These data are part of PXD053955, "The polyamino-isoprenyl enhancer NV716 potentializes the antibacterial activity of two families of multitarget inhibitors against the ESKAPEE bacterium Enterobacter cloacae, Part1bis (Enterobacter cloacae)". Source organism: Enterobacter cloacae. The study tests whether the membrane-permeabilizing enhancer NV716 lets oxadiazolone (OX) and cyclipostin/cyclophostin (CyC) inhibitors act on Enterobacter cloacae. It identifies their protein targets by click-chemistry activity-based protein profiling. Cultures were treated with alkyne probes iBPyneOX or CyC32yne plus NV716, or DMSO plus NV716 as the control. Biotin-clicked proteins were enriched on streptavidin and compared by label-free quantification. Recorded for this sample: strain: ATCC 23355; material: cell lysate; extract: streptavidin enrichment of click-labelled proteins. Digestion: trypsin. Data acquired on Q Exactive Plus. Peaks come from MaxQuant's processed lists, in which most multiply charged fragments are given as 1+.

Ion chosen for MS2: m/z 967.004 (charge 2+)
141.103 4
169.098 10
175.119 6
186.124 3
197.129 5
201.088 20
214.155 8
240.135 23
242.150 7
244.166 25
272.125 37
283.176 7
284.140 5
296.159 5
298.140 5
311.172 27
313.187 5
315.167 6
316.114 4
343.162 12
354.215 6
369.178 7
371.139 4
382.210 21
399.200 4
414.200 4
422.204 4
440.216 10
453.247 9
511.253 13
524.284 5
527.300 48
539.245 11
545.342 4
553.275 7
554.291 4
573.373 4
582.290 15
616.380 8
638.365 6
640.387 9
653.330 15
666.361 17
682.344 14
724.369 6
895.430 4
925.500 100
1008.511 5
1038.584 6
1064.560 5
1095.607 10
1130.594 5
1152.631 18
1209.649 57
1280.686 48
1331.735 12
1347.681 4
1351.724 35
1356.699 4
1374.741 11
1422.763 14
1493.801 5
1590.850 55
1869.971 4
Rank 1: AEAAPAAAAGGGIPGMLPWPK (0.99)
Bond coverage: 15 of 20
Observed mass: 1931.993 Da
Residues whose order the peaks leave open: A1-E2, P14-M16, P18-W19, P20-K21
Marked peaks: 925.500 = y8, 1209.649 = y12, 1590.850 = y17, 527.300 = y4, 1280.686 = y13, 272.125 = b3, 1351.724 = y14, 311.172 = internal-AAPA, 244.166 = y2, 240.135 = internal-AAP, 382.210 = internal-PAAAA, 201.088 = b2, 1152.631 = y11, 653.330 = b8, 582.290 = b7, 682.344 = internal-PGMLPW, 1422.763 = y15, 511.253 = b6, 343.162 = b4, 169.098 = internal-AP, 440.216 = b5, 1095.607 = y10, 640.387 = y5, 369.178 = internal-EAAP, 724.369 = b9, 1038.584 = y9, 315.167 = a4, 1493.801 = y16, 1008.511 = b13, 284.140 = internal-PW, 141.103 = internal-AP-CO, 422.204 = b5-H2O, 554.291 = a7, 895.430 = b12